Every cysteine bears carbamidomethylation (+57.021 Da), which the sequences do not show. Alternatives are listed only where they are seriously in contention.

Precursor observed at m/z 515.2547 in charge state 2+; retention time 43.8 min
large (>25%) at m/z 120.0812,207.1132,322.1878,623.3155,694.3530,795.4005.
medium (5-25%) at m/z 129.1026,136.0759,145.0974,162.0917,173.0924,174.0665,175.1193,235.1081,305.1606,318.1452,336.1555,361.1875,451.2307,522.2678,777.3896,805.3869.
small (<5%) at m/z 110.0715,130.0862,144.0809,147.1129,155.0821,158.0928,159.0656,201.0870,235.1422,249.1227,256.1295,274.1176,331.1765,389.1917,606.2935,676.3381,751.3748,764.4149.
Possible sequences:
1. SFTATAEFR (confidence 99%)
Chemical formula: C46H68N12O15 | Precursor mass error: +2.1 ppm | Intensity explained: 82% | Bond coverage: 7 of 8 | Protein match: Ras-related protein Ral-B (RALB, P11234) | Protein positions: 100-108 | Measured neutral mass: 1028.495 Da
Labelled peaks: imm(F) 120.0812 | internal TA-CO 145.0974 | internal TA-H2O 155.0821 | y(1)-NH3 158.0928 | internal TA 173.0924 | y(1) 175.1193 | internal AE 201.0870 | a(2) 207.1132 | b(2) 235.1081 | internal FT 249.1227 | y(2)-NH3 305.1606 | b(3)-H2O 318.1452 | y(2) 322.1878 | b(3) 336.1555 | y(3) 451.2307 | y(4) 522.2678 | y(5)-NH3 606.2935 | y(5) 623.3155 | y(6)-H2O 676.3381 | y(6) 694.3530 | y(7)-H2O 777.3896 | y(7) 795.4005

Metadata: The biological source of the sample is Homo sapiens. Fragmented using HCD.